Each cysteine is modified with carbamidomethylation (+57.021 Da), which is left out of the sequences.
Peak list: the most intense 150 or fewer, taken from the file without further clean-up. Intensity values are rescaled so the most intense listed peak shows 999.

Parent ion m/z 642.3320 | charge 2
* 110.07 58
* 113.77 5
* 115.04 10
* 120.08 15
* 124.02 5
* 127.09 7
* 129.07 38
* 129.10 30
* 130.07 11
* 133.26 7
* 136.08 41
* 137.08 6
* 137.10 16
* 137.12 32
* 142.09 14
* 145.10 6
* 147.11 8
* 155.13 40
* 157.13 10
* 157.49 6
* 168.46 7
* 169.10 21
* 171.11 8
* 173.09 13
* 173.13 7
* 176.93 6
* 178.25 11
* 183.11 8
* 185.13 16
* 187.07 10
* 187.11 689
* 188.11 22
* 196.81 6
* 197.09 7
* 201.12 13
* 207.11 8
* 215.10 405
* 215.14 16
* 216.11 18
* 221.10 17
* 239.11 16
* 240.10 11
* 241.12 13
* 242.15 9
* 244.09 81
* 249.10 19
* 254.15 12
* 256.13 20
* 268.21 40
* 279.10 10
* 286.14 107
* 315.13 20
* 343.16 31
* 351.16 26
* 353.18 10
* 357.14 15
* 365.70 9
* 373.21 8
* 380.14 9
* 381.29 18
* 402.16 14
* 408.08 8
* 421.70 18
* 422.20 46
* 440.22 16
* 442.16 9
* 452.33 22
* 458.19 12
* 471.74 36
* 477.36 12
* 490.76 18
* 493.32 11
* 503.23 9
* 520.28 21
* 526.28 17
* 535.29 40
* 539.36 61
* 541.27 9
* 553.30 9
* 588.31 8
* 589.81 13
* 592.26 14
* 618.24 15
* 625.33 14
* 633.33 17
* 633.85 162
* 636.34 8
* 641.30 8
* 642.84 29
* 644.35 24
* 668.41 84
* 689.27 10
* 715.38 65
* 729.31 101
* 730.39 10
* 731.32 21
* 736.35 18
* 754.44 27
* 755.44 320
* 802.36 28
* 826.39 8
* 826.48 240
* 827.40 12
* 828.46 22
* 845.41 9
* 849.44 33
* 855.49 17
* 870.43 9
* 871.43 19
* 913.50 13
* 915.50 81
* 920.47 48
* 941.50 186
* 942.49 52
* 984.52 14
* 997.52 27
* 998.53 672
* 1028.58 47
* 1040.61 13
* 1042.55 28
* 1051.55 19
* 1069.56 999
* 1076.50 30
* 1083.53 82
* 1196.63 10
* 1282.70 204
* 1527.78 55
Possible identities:
* DVAGDASESALLK(+8) [almost certain, 99%]
Elemental formula: C47[13C]6H90N12[15N]2O22
Calculated mass: 1282.6496 Da
Share of listed intensity explained: 66%
Species: Homo sapiens
Measured neutral mass: 1282.649 Da
Order not fixed by the main ion series: D1-V2
Annotation: 129.07 = int. AG; 137.12 = y1-H2O; 155.13 = y1; 157.13 = int. AL-CO; 171.11 = int. VA; 185.13 = int. AL; 187.07 = int. DA; 187.11 = a2; 188.11 = a2 M+1; 197.09 = b2-H2O; 215.10 = b2; 216.11 = b2 M+1; 244.09 = int. AGD; 268.21 = y2; 286.14 = b3; 315.13 = int. AGDA; 343.16 = b4; 381.29 = y3; 452.33 = y4; 458.19 = b5; 490.76 = y10-H2O²⁺; 526.28 = y11-H2O²⁺; 535.29 = y11²⁺; 539.36 = y5; 633.33 = parent-H2O²⁺; 668.41 = y6; 755.44 = y7; 826.48 = y8; 941.50 = y9; 998.53 = y10; 1051.55 = y11-H2O; 1069.56 = y11

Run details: organism=Homo sapiens. Sample conditions: strain: Jurkat T cells with heavy-labelled Raji B cells; material: PD-1-OST affinity-purified complexes from cell lysate; extract: Strep-Tactin affinity purification. Digested with trypsin. Mass spectrometer: Orbitrap Fusion Lumos. Fragment m/z values are singly charged equivalents where a charge could be assigned, and as recorded otherwise.